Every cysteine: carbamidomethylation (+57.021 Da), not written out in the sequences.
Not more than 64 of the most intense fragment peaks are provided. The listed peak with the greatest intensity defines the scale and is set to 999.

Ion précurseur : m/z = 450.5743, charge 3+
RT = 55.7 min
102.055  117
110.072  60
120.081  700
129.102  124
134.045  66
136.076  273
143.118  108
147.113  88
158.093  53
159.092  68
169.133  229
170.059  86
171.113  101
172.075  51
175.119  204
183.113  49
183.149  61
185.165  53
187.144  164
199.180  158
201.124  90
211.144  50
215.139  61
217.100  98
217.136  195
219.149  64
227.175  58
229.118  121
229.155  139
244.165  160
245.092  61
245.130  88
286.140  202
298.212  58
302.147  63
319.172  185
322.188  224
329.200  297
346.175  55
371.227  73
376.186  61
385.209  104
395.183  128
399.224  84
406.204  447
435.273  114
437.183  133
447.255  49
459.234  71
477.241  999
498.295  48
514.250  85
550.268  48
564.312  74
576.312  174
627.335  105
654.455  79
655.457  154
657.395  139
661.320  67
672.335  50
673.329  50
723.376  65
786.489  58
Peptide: IDGIVEFVASGSR - secure
Modified residues: none | Chemical formula: C59H96N16O20 | Theoretical neutral mass: 1348.6987 Da | Backbone bonds with an ion: 10 of 12 | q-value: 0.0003 | Protein match: Staphylococcal nuclease domain-containing protein 1 (PSYICH_LOCUS7864, A0A9P0CYG5) | Location: 517-529 | Stretches of unproven order: I1-D2, G11-S12
Annotation:
102.055  117 [E immonium]
110.072  60 [unassigned]
120.081  700 [F immonium]
129.102  124 [unassigned]
134.045  66 [unassigned]
136.076  273 [unassigned]
143.118  108 [internal GI-CO]
147.113  88 [unassigned]
158.093  53 [y_1-NH3+]
159.092  68 [unassigned]
169.133  229 [unassigned]
170.059  86 [unassigned]
171.113  101 [internal GI]
172.075  51 [unassigned]
175.119  204 [y_1+]
183.113  49 [unassigned]
183.149  61 [unassigned]
185.165  53 [unassigned]
187.144  164 [unassigned]
199.180  158 [unassigned]
201.124  90 [a_2+]
211.144  50 [unassigned]
215.139  61 [unassigned]
217.100  98 [unassigned]
217.136  195 [unassigned]
219.149  64 [unassigned]
227.175  58 [unassigned]
229.118  121 [b_2+]
229.155  139 [unassigned]
244.165  160 [unassigned]
245.092  61 [unassigned]
245.130  88 [unassigned]
286.140  202 [b_3+]
298.212  58 [unassigned]
302.147  63 [y_3-NH3+]
319.172  185 [y_3+]
322.188  224 [unassigned]
329.200  297 [unassigned]
346.175  55 [unassigned]
371.227  73 [a_4+]
376.186  61 [internal VEF]
385.209  104 [internal DGIV]
395.183  128 [unassigned]
399.224  84 [b_4+]
406.204  447 [y_4+]
435.273  114 [unassigned]
437.183  133 [unassigned]
447.255  49 [unassigned]
459.234  71 [y_5-H2O+]
477.241  999 [y_5+]
498.295  48 [b_5+]
514.250  85 [unassigned]
550.268  48 [unassigned]
564.312  74 [unassigned]
576.312  174 [y_6+]
627.335  105 [b_6+]
654.455  79 [unassigned]
655.457  154 [unassigned]
657.395  139 [unassigned]
661.320  67 [unassigned]
672.335  50 [unassigned]
673.329  50 [unassigned]
723.376  65 [y_7+]
786.489  58 [unassigned]

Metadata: Source species: Psylliodes chrysocephalus. Conditions of this sample: material: whole body, adult females (pool of 4). The digestion used trypsin. The instrument was Q Exactive, and the fragmentation method was HCD.